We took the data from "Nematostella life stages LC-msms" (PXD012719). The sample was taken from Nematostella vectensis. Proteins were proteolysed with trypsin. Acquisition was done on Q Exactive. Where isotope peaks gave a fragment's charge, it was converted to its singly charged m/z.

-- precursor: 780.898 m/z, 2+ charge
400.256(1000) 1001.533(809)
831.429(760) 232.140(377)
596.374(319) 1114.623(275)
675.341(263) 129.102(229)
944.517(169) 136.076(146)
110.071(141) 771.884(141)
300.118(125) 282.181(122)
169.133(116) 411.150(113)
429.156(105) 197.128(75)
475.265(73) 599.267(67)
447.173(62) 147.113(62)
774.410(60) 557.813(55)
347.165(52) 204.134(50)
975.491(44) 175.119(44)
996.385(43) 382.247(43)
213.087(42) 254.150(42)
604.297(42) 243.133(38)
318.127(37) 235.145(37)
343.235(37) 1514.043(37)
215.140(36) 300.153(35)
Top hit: ESTELGIGVAEKDGR
Confidence: almost certain
Modifications: none; Elemental formula: C64H109N19O26; Theoretical neutral mass: 1559.7791 Da; Bonds covered: 12 of 14; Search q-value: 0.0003; Precursor neutral mass: 1559.781 Da; Order not shown by the fragments: E1-T3
Fragment assignments: 175.119 = y1, 215.140 = internal EL-CO, 232.140 = y2, 243.133 = internal EL, 300.118 = b3-H2O, 300.153 = internal ELG, 318.127 = b3, 347.165 = y3, 429.156 = b4-H2O, 447.173 = b4, 475.265 = y4, 557.813 = y11 2+, 599.267 = b6-H2O, 604.297 = y5, 675.341 = y6, 771.884 = p-H2O 2+, 774.410 = y7, 831.429 = y8, 944.517 = y9, 1001.533 = y10, 1114.623 = y11